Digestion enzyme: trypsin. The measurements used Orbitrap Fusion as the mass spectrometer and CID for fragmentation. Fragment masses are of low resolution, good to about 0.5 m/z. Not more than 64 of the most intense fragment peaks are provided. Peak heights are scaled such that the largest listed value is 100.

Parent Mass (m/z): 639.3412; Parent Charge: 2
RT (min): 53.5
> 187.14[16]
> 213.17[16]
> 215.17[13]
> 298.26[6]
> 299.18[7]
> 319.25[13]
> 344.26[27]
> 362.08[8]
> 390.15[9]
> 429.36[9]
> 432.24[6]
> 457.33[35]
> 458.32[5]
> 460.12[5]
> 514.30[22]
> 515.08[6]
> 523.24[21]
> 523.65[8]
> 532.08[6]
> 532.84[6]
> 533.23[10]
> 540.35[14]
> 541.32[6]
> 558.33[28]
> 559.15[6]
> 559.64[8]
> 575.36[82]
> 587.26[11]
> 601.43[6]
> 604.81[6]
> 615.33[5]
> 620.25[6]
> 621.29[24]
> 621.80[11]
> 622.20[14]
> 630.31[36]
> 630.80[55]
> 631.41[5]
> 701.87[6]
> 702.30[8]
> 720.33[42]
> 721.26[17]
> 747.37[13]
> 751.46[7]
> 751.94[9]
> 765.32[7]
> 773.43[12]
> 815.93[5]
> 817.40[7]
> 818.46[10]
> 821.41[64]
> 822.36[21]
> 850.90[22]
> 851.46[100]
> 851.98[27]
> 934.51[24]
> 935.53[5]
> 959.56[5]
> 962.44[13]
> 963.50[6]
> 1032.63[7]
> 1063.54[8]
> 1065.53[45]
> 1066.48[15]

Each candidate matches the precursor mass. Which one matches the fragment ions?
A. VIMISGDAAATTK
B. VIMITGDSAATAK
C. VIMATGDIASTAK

Option B. The counts of b and y ions that match are 8 for A, 14 for B and 8 for C.

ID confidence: 99%
Assigned peaks:
213.17,b2
319.25,y3
344.26,b3
390.15,y4
429.36,a4
457.33,b4
458.32,b4 iso1
533.23,y11^2
540.35,b5-H2O
558.33,b5
559.15,b5 iso1
615.33,b6
630.80,parent-H2O^2
720.33,y8
721.26,y8 iso1
817.40,b8
821.41,y9
822.36,y9 iso1
934.51,y10
935.53,y10 iso1
959.56,b10
1032.63,a11
1065.53,y11
1066.48,y11 iso1